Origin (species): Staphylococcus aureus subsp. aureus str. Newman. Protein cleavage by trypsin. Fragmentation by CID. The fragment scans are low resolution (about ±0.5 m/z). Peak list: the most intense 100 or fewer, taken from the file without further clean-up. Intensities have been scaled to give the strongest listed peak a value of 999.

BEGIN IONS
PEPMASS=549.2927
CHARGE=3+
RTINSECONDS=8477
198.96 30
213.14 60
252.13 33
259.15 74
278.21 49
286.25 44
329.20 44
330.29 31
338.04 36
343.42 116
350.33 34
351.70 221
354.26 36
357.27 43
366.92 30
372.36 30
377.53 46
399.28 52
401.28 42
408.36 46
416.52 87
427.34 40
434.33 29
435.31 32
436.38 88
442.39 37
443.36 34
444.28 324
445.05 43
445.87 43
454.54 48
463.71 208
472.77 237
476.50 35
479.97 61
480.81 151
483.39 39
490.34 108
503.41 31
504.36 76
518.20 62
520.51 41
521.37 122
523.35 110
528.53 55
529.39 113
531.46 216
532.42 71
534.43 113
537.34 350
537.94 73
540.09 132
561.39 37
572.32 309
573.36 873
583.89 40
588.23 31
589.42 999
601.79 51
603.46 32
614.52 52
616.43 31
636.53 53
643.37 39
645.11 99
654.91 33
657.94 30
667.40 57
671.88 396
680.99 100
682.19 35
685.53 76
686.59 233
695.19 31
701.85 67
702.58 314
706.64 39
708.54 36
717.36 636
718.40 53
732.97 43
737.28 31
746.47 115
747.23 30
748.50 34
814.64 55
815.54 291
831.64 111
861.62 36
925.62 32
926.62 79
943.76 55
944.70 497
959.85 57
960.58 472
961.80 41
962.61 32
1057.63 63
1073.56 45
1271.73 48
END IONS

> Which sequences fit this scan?
* VIYNVIEEIESAMK[Label:13C(6)15N(2)] (confidence 0.99)

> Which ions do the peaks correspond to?
589.42 (b5); 573.36 (y5); 717.36 (y12++); 944.70 (y8); 960.58 (b8); 671.88 (b12-H2O++); 537.34 (b9++); 444.28 (y4); 702.58 (b6); 815.54 (y7); 472.77 (y8++); 686.59 (y6); 480.81 (b8++); 746.47 (b13++); 529.39 (y9++); 831.64 (b7); 490.34 (b4); 680.99 (b12++); 416.52 (b7++); 685.53 (b6-NH3); 1057.63 (y9); 1271.73 (b11-H2O); 408.36 (y7++); 286.25 (y2); 357.27 (y3); 427.34 (y4-NH3)

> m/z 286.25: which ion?
mz=286.25; ion=y2; description=the last 2 residues (MK), charge 1+

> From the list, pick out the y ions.
y2, y3, y4, y5, y6, y7, y8, y9 and y12.